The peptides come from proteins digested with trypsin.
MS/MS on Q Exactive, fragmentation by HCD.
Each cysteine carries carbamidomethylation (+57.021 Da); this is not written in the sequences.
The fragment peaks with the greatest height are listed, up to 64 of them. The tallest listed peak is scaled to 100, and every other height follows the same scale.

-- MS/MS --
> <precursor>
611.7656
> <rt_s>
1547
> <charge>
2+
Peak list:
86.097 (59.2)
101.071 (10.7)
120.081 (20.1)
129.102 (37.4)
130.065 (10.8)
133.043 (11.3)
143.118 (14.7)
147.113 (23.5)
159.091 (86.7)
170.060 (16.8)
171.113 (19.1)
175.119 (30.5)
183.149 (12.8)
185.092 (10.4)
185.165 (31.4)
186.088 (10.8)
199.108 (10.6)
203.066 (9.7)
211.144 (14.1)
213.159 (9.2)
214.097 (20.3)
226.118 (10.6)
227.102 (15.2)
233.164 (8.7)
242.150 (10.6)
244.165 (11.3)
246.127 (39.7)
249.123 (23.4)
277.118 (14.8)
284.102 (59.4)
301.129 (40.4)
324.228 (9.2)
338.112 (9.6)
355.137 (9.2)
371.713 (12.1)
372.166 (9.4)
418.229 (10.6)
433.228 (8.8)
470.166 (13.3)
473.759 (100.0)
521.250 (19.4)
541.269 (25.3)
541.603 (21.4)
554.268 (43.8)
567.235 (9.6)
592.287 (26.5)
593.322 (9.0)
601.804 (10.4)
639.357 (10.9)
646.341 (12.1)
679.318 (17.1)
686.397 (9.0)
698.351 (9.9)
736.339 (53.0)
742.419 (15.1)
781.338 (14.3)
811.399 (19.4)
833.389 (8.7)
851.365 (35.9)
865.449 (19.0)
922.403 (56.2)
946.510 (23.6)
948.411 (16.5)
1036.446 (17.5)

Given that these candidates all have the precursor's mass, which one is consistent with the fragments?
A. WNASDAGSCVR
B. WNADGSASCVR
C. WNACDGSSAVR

The answer is B, WNADGSASCVR. Count of matched b and y ions: 7 for A, 10 for B and 6 for C.

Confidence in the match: 99%
Ions assigned:
159.091,imm W
284.102,b2-17
922.403,y9
736.339,y7
301.129,b2
851.365,y8
175.119,y1
592.287,y5
521.250,y4
1036.446,y10
679.318,y6
470.166,b4-17
133.043,imm C(cam)
372.166,b3
355.137,b3-17